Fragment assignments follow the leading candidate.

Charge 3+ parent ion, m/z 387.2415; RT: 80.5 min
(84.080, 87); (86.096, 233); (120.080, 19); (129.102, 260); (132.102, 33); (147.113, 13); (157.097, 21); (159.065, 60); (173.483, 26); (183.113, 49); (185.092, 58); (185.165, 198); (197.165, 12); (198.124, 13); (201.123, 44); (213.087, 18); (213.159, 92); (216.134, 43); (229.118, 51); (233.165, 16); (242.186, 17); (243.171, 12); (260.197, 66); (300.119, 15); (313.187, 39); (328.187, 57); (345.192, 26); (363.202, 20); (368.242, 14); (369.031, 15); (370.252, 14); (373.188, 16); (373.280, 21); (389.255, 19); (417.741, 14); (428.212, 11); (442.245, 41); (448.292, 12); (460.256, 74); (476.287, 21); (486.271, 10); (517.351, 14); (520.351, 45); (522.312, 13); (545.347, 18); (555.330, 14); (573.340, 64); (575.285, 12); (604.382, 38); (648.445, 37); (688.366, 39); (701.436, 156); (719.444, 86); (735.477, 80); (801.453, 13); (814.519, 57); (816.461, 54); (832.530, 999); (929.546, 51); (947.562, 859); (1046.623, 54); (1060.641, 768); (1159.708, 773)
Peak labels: [(84.080, "imm(K-NH3)"), (86.096, "imm(L/I)"), (120.080, "imm(F)"), (132.102, "y(1)"), (157.097, "internal-PS-CO"), (185.092, "internal-PS"), (185.165, "a(2)"), (198.124, "internal-SK-H2O"), (201.123, "internal-LD-CO"), (213.087, "internal-DP"), (213.159, "b(2)"), (216.134, "internal-SK"), (229.118, "internal-LD"), (242.186, "y(2)-H2O"), (243.171, "y(2)-NH3"), (260.197, "y(2)"), (300.119, "internal-DPS"), (313.187, "internal-PSK"), (328.187, "b(3)"), (345.192, "internal-SKF-H2O"), (363.202, "internal-SKF"), (368.242, "y(6)^2"), (373.280, "y(3)"), (389.255, "internal-KFL"), (428.212, "internal-DPSK"), (442.245, "b(8)-NH3^2"), (460.256, "internal-PSKF"), (476.287, "internal-SKFL"), (517.351, "internal-KFLK"), (520.351, "y(4)"), (522.312, "y(9)-NH3^2"), (573.340, "internal-PSKFL"), (648.445, "y(5)"), (701.436, "internal-PSKFLK"), (735.477, "y(6)"), (814.519, "y(7)-H2O"), (832.530, "y(7)"), (929.546, "y(8)-H2O"), (947.562, "y(8)"), (1060.641, "y(9)"), (1159.708, "parent")]
Call: VLDPSKFLKI (prob. 0.99)
Formula: C56H94N12O14; Mass error: +1.2 ppm; Backbone bonds with an ion: 9 of 9; Taxon: Homo sapiens; Observed mass: 1158.703 Da; Order not fixed by the main ion series: none

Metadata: The origin of the sample is Homo sapiens. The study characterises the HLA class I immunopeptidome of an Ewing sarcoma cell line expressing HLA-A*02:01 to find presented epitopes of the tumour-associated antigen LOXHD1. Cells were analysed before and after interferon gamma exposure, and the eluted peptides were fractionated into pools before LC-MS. Experimental condition: run type: fraction series; strain: SK-N-MC expressing HLA-A*02:01; material: cells; health: Ewing sarcoma; treatment: untreated; extract: HLA class I peptides (bb7.2 immunoprecipitation); fraction: 1. No digest: the peptides were measured without adding a protease. Which instrument? Orbitrap Fusion.